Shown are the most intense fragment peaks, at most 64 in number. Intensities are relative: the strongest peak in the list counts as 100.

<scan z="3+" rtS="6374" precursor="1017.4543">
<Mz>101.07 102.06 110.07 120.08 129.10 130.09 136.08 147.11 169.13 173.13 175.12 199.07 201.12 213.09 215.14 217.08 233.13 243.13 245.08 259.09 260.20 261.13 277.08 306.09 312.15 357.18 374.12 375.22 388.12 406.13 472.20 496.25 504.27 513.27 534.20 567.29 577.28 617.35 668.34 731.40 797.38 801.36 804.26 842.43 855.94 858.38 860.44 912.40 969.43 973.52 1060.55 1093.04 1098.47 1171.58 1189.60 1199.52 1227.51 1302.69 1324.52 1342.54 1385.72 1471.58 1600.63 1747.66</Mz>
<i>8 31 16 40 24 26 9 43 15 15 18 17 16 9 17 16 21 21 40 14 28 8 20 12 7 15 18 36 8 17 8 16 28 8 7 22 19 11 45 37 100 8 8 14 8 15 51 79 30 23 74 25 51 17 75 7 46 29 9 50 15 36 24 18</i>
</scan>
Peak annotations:
| m/z | ion |
|---|---|
| 101.07 | a(1) |
| 102.06 | E immonium |
| 129.10 | y(1)-H2O |
| 130.09 | y(1)-NH3 |
| 147.11 | y(1) |
| 173.13 | int. SI-CO |
| 199.07 | int. ES-H2O |
| 201.12 | int. SI |
| 215.14 | int. IE-CO |
| 217.08 | int. ES |
| 243.13 | int. IE |
| 245.08 | int. ED |
| 259.09 | int. EE |
| 260.20 | y(2) |
| 357.18 | b(3) |
| 374.12 | int. EED |
| 375.22 | y(3) |
| 472.20 | int. NLED |
| 496.25 | b(4)-NH3 |
| 504.27 | y(4) |
| 513.27 | b(4) |
| 567.29 | b(5)-NH3 |
| 617.35 | y(5) |
| 668.34 | b(6)-NH3 |
| 731.40 | y(6) |
| 797.38 | b(7)-NH3 |
| 842.43 | y(7)-H2O |
| 860.44 | y(7) |
| 912.40 | b(8)-NH3 |
| 969.43 | b(9)-NH3 |
| 973.52 | y(8) |
| 1060.55 | y(9) |
| 1098.47 | b(10)-NH3 |
| 1171.58 | y(10)-H2O |
| 1189.60 | y(10) |
| 1227.51 | b(11)-NH3 |
| 1302.69 | y(11) |
| 1342.54 | b(12)-NH3 |
| 1471.58 | b(13)-NH3 |
| 1600.63 | b(14)-NH3 |
Interpretation: QVERATEDGEEDEEMIESIENLEDLK 0.90
Mods: none
Calculated mass: 3049.3557 Da
Precursor error: -4.8 ppm
Bonds covered: 13 of 25
Protein: DNA replication licensing factor MCM2 (MCM2, P49736)
Position in protein: 153-178
Species: Homo sapiens
Measured neutral mass: 3049.341 Da

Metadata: Source organism: Homo sapiens. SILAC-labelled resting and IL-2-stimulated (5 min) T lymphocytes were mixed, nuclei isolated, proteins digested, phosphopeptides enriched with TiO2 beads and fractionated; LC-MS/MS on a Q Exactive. Experimental condition: material: T lymphocyte nuclei; extract: TiO2 phosphopeptide enrichment; silac mix: resting vs IL-2 stimulated 5 min. Proteolytic enzyme: trypsin. Fragmentation mode: HCD.